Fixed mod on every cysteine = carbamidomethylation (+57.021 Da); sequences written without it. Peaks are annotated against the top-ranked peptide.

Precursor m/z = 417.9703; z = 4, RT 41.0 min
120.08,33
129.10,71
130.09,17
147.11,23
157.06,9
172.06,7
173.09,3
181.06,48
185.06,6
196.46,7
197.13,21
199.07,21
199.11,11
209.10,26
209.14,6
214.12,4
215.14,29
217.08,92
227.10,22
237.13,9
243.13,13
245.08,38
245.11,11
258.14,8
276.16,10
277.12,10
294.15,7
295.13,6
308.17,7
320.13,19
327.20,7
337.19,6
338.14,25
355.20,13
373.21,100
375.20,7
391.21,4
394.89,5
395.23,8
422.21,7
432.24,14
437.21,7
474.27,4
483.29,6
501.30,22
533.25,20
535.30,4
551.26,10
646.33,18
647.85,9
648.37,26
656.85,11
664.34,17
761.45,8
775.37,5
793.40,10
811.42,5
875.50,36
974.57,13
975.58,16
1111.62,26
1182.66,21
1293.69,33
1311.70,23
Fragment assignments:
mz,ion
147.11,y1 +K
373.21,y3 +PE
501.30,y4 +K
648.37,y5 +F
761.45,y6 +L
875.50,y7 +N
974.57,y8 +V
1111.62,y9 +H
1182.66,y10 +A
394.89,y10^3
1311.70,y11 +E
245.08,b2 +DE
129.10,y1-H2O
130.09,y1-NH3
258.14,y2-H2O
355.20,y3-H2O
483.29,y4-H2O
1293.69,y11-H2O
647.85,y11-NH3^2
217.08,a2
199.11,internal PE-CO
209.10,internal AH
209.14,internal HV-CO
214.12,internal VN
215.14,internal EI-CO
227.10,internal PE
237.13,internal HV
243.13,internal EI
308.17,internal AHV
320.13,internal EAH-H2O
327.20,internal VNL
338.14,internal EAH
375.20,internal NLF
422.21,internal AHVN
437.21,internal EAHV
474.27,internal VNLF
395.23,y10^3 M+1
Proposed peptide: DEIEAHVNLFKPEK
Est. probability: 0.99
Theoretical neutral mass: 1667.8519 Da
Precursor error: +0.1 ppm
Share of listed intensity explained: 70%
Backbone bonds with an ion: 11 of 13
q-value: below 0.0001
Protein: DUF676 domain-containing protein (SMACR_07853, A0A8S8ZFI6)
Location: 362-375
Protein's organism: Sordaria macrospora
Observed mass: 1667.852 Da
Order not shown by the fragments: D1-E2, P12-E13

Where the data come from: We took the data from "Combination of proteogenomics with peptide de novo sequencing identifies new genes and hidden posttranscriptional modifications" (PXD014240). Sample source (organism): Sordaria macrospora. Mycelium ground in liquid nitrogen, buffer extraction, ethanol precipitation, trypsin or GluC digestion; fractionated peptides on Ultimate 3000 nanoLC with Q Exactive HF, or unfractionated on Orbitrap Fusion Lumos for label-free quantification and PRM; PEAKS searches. Conditions of this sample: strain: R19027 (wild type); genotype: wild type; genome: PRJNA391581; material: mycelium; time: 7 days; medium: BMM liquid medium; method: trypsin digestion, pH 8. The proteins underwent trypsin digestion.